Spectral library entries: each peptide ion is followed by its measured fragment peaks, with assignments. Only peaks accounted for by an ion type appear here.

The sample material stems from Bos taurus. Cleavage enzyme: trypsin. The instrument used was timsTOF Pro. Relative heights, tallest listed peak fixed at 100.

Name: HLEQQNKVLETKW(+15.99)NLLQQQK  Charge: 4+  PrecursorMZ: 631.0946
489.261 45 b8^2
508.254 29 b4
537.288 25 y8^2
588.969 42 b14^3
610.328 21 b10^2
626.835 98 p-NH3^4
627.085 74 p-NH3^4 iso1
627.340 100 y5-NH3
644.372 31 y5
660.852 21 b11^2
664.359 19 b16^3
716.383 22 y11^2
724.893 29 b12^2
750.359 20 b6
772.927 42 y12^2
773.428 78 y12^2 iso1
795.433 48 y19^3
822.455 47 y13^2
871.498 29 y7
ID confidence: good, 90%